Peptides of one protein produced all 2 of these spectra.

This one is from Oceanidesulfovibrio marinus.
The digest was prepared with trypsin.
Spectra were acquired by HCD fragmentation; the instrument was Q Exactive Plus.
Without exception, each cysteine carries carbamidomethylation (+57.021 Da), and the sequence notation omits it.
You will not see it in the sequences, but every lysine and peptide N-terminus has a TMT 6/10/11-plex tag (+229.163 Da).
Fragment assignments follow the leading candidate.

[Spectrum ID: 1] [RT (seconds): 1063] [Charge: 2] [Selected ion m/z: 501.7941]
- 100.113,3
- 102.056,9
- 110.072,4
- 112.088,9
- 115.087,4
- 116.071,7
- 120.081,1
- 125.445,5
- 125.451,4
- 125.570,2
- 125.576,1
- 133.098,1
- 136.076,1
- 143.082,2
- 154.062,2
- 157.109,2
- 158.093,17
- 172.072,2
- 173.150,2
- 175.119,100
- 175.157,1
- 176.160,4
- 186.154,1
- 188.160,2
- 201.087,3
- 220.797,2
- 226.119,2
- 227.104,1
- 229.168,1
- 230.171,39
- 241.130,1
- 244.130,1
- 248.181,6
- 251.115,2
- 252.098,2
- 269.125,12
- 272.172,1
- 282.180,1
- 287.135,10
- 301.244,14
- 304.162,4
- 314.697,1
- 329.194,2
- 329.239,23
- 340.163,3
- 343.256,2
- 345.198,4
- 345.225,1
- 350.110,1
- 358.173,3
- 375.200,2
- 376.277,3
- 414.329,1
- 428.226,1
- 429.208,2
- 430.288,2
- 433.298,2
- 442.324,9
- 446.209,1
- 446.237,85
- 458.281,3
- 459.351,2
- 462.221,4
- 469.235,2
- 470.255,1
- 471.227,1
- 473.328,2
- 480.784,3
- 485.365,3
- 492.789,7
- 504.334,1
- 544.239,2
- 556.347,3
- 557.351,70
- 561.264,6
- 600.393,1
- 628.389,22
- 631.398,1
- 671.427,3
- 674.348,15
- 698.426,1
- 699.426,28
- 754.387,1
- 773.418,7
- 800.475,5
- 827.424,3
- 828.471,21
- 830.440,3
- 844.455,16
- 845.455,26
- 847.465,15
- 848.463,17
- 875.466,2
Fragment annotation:
m/z 175.119: y1 +R
m/z 304.162: y2 +E
m/z 375.200: y3 +A
m/z 446.237: y4 +A
m/z 561.264: y5 +D
m/z 674.348: y6 +I
m/z 329.239: b1 +V
m/z 442.324: b2 +I
m/z 557.351: b3 +D
m/z 628.389: b4 +A
m/z 699.426: b5 +A
m/z 828.471: b6 +E
m/z 157.109: y1-18
m/z 158.093: y1-17
m/z 287.135: y2-17
m/z 358.173: y3-17
m/z 428.226: y4-18
m/z 429.208: y4-17
m/z 544.239: y5-17
m/z 301.244: a1
m/z 414.329: a2
m/z 600.393: a4
m/z 671.427: a5
m/z 800.475: a6
m/z 492.789: precursor-18^2
m/z 115.087: internal AA-28
m/z 143.082: internal AA
m/z 201.087: internal AE
m/z 102.056: imm. E
m/z 112.088: imm. R-17
m/z 230.171: whole tag
Peptide: VIDAAER
Reliability: secure
Lower-ranked matches: none in contention

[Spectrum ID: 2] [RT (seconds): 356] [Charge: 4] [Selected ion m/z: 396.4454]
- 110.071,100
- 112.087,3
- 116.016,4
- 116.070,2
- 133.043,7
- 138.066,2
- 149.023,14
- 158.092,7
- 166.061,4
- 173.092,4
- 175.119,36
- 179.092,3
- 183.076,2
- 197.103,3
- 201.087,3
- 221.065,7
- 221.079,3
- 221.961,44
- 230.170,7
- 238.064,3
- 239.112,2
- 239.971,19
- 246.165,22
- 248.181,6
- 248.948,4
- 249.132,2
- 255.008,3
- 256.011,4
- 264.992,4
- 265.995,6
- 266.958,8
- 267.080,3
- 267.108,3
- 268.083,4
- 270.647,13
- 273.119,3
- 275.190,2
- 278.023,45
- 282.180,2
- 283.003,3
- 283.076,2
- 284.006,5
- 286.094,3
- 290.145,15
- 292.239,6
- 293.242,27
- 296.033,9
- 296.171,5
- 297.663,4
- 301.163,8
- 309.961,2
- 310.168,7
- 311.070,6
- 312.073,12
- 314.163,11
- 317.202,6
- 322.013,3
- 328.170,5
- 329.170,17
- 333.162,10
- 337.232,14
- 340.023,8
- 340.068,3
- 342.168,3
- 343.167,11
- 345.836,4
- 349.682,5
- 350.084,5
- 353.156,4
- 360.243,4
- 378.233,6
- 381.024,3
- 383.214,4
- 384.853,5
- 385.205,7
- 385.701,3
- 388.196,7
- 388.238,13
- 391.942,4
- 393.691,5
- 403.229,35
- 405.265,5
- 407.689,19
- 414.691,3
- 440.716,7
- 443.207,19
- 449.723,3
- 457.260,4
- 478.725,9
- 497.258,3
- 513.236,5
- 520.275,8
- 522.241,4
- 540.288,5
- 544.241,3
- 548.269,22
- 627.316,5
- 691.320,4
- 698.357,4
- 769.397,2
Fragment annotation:
m/z 175.119: y1 +R
m/z 290.145: y2 +D
m/z 403.229: y3 +L
m/z 540.288: y4 +H
m/z 270.647: y4^2
m/z 627.316: y5 +S
m/z 314.163: y5^2
m/z 698.357: y6 +A
m/z 349.682: y6^2
m/z 769.397: y7 +A
m/z 385.205: y7^2
m/z 449.723: y8^2 +E
m/z 345.836: y9^3 +H
m/z 317.202: b1 +S
m/z 388.238: b2 +A
m/z 548.269: b3 +C
m/z 343.167: b4^2 +H
m/z 407.689: b5^2 +E
m/z 443.207: b6^2 +A
m/z 478.725: b7^2 +A
m/z 522.241: b8^2 +S
m/z 158.092: y1-17
m/z 273.119: y2-17
m/z 440.716: y8-18^2
m/z 513.236: b8-18^2
m/z 360.243: a2
m/z 520.275: a3
m/z 391.942: precursor-18^4
m/z 173.092: internal EA-28
m/z 183.076: internal EA-18
m/z 201.087: internal EA
m/z 239.112: internal HE-28
m/z 267.108: internal HE
m/z 110.071: imm. H
m/z 112.087: imm. R-17
m/z 133.043: imm. C(cam)
m/z 230.170: whole tag
Peptide: SACHEAASHLDR
Reliability: secure
Lower-ranked matches: none in contention

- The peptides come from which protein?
  NADH-quinone oxidoreductase (nuoG, A0ABX6NFY8).

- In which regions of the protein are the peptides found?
  VIDAAER (20-26), SACHEAASHLDR (349-360).

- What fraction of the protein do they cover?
  2% of the sequence (19 out of 850 residues).